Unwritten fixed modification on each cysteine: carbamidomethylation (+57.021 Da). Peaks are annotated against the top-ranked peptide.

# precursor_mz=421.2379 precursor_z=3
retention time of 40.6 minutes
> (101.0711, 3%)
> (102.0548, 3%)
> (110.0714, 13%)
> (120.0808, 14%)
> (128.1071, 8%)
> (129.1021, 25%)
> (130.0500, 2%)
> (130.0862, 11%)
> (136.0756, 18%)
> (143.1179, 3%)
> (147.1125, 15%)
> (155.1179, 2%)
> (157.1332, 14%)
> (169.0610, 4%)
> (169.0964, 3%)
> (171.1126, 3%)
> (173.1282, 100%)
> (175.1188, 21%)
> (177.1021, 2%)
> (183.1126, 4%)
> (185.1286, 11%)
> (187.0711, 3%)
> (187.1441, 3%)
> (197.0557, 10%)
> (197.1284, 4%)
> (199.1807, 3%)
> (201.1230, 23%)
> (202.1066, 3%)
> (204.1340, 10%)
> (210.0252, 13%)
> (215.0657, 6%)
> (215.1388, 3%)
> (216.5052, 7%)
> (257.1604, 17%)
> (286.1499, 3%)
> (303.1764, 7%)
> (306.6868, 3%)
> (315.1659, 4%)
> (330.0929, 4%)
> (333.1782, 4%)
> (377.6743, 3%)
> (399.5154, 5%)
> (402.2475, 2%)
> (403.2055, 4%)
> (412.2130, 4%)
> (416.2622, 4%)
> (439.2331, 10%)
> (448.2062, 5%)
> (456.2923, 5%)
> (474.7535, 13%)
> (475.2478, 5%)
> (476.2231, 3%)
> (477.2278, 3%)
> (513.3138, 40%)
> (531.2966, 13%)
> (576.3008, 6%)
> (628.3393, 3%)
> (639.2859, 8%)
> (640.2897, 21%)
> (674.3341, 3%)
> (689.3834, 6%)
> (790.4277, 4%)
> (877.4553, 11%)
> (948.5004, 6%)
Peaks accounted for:
ion	m/z
y(1)	147.1125
y(2)	204.1340
y(3)	333.1782
y(4)	448.2062
y(5)	576.3008
y(6)	689.3834
y(7)	790.4277
y(8)	877.4553
y(8)^2+	439.2331
y(9)	948.5004
y(9)^2+	474.7535
y(10)^2+	531.2966
b(2)	201.1230
y(1)-H2O	129.1021
y(1)-NH3	130.0862
y(3)-H2O	315.1659
b(2)-H2O	183.1126
a(2)	173.1282
int. LA-CO	157.1332
int. EG-H2O	169.0610
int. LA	185.1286
int. EG	187.0711
int. TL-CO	187.1441
int. TL-H2O	197.1284
int. TL	215.1388
Imm-E	102.0548
Sequences that fit:
#1 SILASTLKDEGK 0.99
Molecular formula: C54H96N14O20; Monoisotopic mass: 1260.6925 Da; Explained intensity: 53%; Cleavages seen: 10 of 11; Source protein: WD repeat-containing protein 1 (Wdr1, O88342); Peptide ends: one end was not made by the enzyme; Order not fixed by the main ion series: S1-I2

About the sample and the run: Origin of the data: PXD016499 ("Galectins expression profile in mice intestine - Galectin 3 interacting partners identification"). Organism(s): Mus musculus. Recorded for this sample: strain: C57BL/6; material: jejunum enterocytes. The proteins were cleaved with trypsin. The data were collected using HCD fragmentation.